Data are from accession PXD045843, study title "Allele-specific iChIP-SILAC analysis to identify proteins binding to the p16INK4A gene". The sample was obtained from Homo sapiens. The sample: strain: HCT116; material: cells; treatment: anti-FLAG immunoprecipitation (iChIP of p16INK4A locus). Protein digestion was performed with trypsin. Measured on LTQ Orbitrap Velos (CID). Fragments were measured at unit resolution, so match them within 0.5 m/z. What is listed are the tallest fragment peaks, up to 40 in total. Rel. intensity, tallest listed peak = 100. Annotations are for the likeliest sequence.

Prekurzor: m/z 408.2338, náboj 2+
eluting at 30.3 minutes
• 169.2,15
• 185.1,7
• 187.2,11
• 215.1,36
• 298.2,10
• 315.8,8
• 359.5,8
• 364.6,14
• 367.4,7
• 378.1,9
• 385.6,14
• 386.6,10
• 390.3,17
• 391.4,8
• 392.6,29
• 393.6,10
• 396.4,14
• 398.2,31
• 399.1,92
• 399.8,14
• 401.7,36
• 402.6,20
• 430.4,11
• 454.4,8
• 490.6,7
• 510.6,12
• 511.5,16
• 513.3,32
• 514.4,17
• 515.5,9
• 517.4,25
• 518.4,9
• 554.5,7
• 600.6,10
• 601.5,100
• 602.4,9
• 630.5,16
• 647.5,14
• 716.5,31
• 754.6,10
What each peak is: 367.4 is y_3 +ITK[Label:13C(6)] | 454.4 is y_4 +S | 601.5 is y_5 +F | 716.5 is y_6 +D | 215.1 is b_2 +VD | 187.2 is a_2 | 399.1 is precursor-H2O++ | 602.4 is y_5 M+1
Potential peptides:
#1 VDFSITK[Label:13C(6)] (98%)
Modified residues: a heavy SILAC label on K7
Formula: C31[13C]6H60N8O12
Precursor mass error: -0.2 ppm